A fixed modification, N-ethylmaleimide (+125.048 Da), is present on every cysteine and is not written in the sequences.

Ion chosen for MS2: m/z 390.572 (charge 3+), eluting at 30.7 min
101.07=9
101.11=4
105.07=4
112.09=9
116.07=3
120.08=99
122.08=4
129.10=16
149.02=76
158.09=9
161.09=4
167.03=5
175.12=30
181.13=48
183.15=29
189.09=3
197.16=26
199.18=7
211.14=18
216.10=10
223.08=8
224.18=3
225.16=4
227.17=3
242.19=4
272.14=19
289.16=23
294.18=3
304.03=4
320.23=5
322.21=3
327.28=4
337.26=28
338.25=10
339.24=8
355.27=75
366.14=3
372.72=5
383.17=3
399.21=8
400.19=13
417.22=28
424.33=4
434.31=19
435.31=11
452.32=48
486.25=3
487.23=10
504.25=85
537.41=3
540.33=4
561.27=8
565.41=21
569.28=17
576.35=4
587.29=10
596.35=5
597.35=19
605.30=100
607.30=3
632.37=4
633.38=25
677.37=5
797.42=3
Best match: KLIPITSQNR 99%
PTMs: none
Elemental formula: C51H92N16O15
Monoisotopic mass: 1168.6928 Da
Matched intensity: 59%
Bonds covered: 8 of 9
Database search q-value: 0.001
Species: Escherichia coli
Observed mass: 1168.694 Da
Termini: one end was not made by the enzyme
Fragment assignments: 175.12 [y1], 289.16 [y2], 417.22 [y3], 504.25 [y4], 605.30 [y5], 242.19 [b2], 355.27 [b3], 452.32 [b4], 565.41 [b5], 158.09 [y1-NH3], 272.14 [y2-NH3], 400.19 [y3-NH3], 487.23 [y4-NH3], 587.29 [y5-H2O], 797.42 [y7-H2O], 399.21 [y7-H2O++], 224.18 [b2-H2O], 225.16 [b2-NH3], 337.26 [b3-H2O], 434.31 [b4-H2O], 101.11 [a1], 327.28 [a3], 424.33 [a4], 161.09 [internal TS-CO], 183.15 [internal IP-CO], 189.09 [internal TS], 199.18 [internal LI-CO], 211.14 [internal IP], 216.10 [internal SQ], 227.17 [internal LI], 101.07 [imm. Q], 112.09 [imm. R-NH3]

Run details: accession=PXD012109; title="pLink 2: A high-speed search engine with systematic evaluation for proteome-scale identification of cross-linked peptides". organism=Escherichia coli. E. coli BL21 grown in unlabeled or 15N M9, cells mixed 1:1; periplasmic proteins released by osmotic shock with NEM, TCA precipitated, trypsin digested, fractionated; nano LC-MS/MS on Q Exactive HF. Experimental condition: material: periplasmic proteins; medium: M9 medium; mixed: unlabeled and 15N-labeled cells; fraction: 7. Digest: trypsin. Fragment ions were generated by HCD.